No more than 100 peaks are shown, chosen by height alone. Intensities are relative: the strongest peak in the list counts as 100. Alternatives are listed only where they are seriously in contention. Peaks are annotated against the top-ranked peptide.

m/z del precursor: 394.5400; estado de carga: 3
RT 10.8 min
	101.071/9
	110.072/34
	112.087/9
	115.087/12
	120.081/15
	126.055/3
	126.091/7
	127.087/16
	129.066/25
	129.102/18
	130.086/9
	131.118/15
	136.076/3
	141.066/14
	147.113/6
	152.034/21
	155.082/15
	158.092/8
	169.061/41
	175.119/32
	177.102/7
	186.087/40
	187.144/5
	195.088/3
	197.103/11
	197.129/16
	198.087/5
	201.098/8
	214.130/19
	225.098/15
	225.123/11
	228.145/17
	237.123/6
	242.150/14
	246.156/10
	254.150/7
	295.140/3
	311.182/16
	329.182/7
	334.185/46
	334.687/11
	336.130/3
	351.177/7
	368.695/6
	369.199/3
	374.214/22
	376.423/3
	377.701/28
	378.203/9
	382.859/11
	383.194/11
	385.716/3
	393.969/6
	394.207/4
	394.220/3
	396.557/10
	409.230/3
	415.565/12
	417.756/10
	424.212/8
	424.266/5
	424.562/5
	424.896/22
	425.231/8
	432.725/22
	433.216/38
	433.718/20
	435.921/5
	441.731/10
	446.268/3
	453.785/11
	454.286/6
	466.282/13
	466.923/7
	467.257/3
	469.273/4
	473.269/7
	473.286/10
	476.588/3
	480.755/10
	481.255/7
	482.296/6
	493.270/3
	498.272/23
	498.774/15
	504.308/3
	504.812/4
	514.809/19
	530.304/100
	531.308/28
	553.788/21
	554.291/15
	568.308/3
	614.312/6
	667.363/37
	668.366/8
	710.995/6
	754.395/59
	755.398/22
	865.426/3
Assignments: [(175.119, "y1"), (246.156, "y2"), (374.214, "y3"), (473.286, "y4"), (530.304, "y5"), (667.363, "y6"), (334.185, "y6²⁺"), (754.395, "y7"), (377.701, "y7²⁺"), (441.731, "y8²⁺"), (498.272, "y9²⁺"), (186.087, "b2"), (228.145, "y2-H2O"), (368.695, "y7-H2O²⁺"), (865.426, "y8-NH3"), (432.725, "y8-H2O²⁺"), (433.216, "y8-NH3²⁺"), (553.788, "y10-NH3²⁺"), (169.061, "b2-NH3"), (158.092, "a2"), (195.088, "int HG"), (197.103, "int SH-CO"), (225.098, "int SH"), (242.150, "int QL"), (329.182, "int LQS"), (101.071, "Q immonium"), (110.072, "H immonium"), (112.087, "R-NH3 immonium"), (334.687, "y6²⁺ iso1"), (369.199, "y7-H2O²⁺ iso1"), (378.203, "y7²⁺ iso1"), (433.718, "y8-NH3²⁺ iso1"), (498.774, "y9²⁺ iso1"), (531.308, "y5 iso1"), (554.291, "y10-NH3²⁺ iso1"), (668.366, "y6 iso1"), (755.398, "y7 iso1")]
First choice: GQLQSHGVQAR via the M+1 peak
Est. probability: 80%
Could also be: GQ[Deamidated]LQSHGVQAR (5%)
From protein: RNA-binding protein 10 (RBM10, P98175)
Taxon: Homo sapiens
Neutral mass: 1180.598 Da (M+1 peak)

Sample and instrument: The sample comes from Homo sapiens. Sample conditions: strain: HEK293; material: cells; fraction: 09. The protease here was trypsin. Ion dissociation was performed by HCD.